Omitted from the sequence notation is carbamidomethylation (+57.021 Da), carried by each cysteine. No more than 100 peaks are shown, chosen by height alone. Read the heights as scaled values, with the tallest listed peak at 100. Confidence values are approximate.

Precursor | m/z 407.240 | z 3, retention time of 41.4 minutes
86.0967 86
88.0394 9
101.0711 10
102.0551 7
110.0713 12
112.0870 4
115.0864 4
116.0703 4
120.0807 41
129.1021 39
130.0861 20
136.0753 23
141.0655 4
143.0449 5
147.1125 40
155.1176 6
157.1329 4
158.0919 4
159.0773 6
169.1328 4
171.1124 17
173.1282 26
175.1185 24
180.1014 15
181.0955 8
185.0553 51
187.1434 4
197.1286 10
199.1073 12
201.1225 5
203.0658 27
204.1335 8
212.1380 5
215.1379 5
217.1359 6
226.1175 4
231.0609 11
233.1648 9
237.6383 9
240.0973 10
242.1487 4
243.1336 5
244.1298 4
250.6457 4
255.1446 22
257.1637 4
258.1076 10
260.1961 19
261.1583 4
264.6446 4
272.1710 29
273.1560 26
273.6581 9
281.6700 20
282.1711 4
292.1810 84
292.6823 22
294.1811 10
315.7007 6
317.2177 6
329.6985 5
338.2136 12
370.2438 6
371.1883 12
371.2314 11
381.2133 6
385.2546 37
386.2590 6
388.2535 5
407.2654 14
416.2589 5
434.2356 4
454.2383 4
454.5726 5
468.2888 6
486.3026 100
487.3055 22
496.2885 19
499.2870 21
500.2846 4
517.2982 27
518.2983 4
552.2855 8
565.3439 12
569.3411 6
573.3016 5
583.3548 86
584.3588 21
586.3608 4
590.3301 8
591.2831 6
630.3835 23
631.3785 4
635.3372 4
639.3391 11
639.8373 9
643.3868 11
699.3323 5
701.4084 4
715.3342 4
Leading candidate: KKDFALEQLK
Assignment confidence: high
Elemental formula: C56H94N14O16; Bonds covered: 6 of 9; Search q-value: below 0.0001; From protein: PGRMC1_2 (MEDL_12809, A0A8S3QME0); Protein positions: 63-72; Measured neutral mass: 1218.698 Da; Order not shown by the fragments: D3-A5
Interpreted peaks:
ion	m/z
immonium L/I	86.10
immonium D	88.04
immonium Q	101.07
immonium E	102.06
immonium F	120.08
b2(2+)	129.10
y1-NH3	130.09
y1	147.11
y2	260.20
y3-H2O	370.24
y3-NH3	371.23
y3	388.25
y4-H2O	499.29
y4	517.30
y4 M+1	518.30
b5-NH3	573.30
b5	590.33
y5	630.38

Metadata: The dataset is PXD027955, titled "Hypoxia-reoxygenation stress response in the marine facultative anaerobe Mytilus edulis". Biological source: Mytilus edulis. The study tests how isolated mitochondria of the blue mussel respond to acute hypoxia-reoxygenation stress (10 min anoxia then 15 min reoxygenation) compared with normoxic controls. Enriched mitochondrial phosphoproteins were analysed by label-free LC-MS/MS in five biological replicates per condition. Experimental condition: material: digestive gland mitochondria; extract: phosphoprotein enrichment; treatment: hypoxia-reoxygenation (10 min anoxia, 15 min reoxygenation). The protease used was trypsin. The instrument was Q Exactive.